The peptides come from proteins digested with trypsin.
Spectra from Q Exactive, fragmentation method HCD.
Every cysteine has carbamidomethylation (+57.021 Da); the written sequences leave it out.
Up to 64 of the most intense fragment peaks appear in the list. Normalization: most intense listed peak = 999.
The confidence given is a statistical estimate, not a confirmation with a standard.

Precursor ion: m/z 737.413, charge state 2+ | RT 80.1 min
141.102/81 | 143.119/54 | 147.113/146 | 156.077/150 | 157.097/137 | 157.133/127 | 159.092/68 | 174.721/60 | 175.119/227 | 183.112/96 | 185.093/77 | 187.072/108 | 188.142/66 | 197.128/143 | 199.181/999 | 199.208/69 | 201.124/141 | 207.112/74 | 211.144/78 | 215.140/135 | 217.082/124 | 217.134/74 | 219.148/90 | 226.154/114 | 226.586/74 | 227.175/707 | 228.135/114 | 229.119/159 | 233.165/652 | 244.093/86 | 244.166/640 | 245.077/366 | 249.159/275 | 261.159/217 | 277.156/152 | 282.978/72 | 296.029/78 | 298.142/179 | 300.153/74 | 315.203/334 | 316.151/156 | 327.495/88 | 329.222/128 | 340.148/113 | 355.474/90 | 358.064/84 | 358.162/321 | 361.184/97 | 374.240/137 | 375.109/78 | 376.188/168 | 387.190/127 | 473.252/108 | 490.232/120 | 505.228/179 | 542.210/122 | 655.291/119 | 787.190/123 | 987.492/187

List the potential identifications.
IIFIDEIDSIAPK (very strong, 99%)

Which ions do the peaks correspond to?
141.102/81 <?> | 143.119/54 <?> | 147.113/146 <y1> | 156.077/150 <?> | 157.097/137 <?> | 157.133/127 <?> | 159.092/68 <?> | 174.721/60 <?> | 175.119/227 <?> | 183.112/96 <?> | 185.093/77 <?> | 187.072/108 <?> | 188.142/66 <?> | 197.128/143 <?> | 199.181/999 <a2> | 199.208/69 <?> | 201.124/141 <?> | 207.112/74 <?> | 211.144/78 <?> | 215.140/135 <?> | 217.082/124 <?> | 217.134/74 <?> | 219.148/90 <?> | 226.154/114 <y2-H2O> | 226.586/74 <?> | 227.175/707 <b2> | 228.135/114 <?> | 229.119/159 <?> | 233.165/652 <?> | 244.093/86 <?> | 244.166/640 <y2> | 245.077/366 <?> | 249.159/275 <?> | 261.159/217 <?> | 277.156/152 <?> | 282.978/72 <?> | 296.029/78 <?> | 298.142/179 <int IDS-H2O> | 300.153/74 <?> | 315.203/334 <y3> | 316.151/156 <int IDS> | 327.495/88 <?> | 329.222/128 <?> | 340.148/113 <int IDE-H2O> | 355.474/90 <?> | 358.064/84 <?> | 358.162/321 <int IDE> | 361.184/97 <?> | 374.240/137 <b3> | 375.109/78 <?> | 376.188/168 <int FID> | 387.190/127 <int DSIA> | 473.252/108 <?> | 490.232/120 <?> | 505.228/179 <int FIDE> | 542.210/122 <?> | 655.291/119 <?> | 787.190/123 <?> | 987.492/187 <y9>

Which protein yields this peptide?
Cell division control protein 48 (MMYC01_207717, A0A175VYV0), residues 320 to 332.

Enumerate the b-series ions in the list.
b2 and b3.

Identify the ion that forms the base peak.
That peak, m/z 199.181, is a2: the first 2 residues (II), charge 1+, minus CO.